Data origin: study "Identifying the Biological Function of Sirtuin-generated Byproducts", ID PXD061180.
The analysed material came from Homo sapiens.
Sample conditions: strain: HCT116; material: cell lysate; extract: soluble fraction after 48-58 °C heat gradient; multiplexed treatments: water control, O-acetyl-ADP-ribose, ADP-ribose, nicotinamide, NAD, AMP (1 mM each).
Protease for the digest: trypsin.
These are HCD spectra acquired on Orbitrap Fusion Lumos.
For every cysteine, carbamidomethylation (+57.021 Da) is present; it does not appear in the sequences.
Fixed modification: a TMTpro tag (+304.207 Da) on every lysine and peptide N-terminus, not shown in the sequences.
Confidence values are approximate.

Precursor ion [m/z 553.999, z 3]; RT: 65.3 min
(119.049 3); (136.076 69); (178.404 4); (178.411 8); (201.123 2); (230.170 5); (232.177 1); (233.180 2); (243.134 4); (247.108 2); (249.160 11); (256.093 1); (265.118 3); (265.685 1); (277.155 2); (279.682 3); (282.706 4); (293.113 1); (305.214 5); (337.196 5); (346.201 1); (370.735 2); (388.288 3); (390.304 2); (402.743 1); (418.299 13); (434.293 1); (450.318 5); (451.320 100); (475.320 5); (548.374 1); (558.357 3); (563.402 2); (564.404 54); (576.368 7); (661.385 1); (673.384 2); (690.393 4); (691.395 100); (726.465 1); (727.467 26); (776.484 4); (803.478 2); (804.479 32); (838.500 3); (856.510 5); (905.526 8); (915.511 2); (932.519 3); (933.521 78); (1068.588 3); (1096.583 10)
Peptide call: LGTDLEYLK
Assignment confidence: 99%
Mods: only the fixed ones; Elemental formula: C64[13C]14H128N12[15N]4O22; Intensity explained: 90%; Bond coverage: 8 of 8; From protein: UDP-N-acetylglucosamine--peptide N-acetylglucosaminyltransferase 110 kDa subunit (OGT, O15294); Position in protein: 983-991; Species: Homo sapiens; Neutral mass: 1658.975 Da; Order taken from the database: none
Marked peaks: immonium Y 136.076 | internal LE 243.134 | internal YL-CO 249.160 | internal EY-CO 265.118 | internal YL 277.155 | y2++ 282.706 | internal EY 293.113 | cleaved tag 305.214 | a1 390.304 | b1 418.299 | y1-NH3 434.293 | y1 451.320 | b2 475.320 | a3 548.374 | b3-H2O 558.357 | y2 564.404 | b3 576.368 | b4-H2O 673.384 | b4 691.395 | y3 727.467 | a5 776.484 | b5 804.479 | y4-H2O 838.500 | y4 856.510 | a6 905.526 | b6-H2O 915.511 | b6 933.521 | a7 1068.588 | b7 1096.583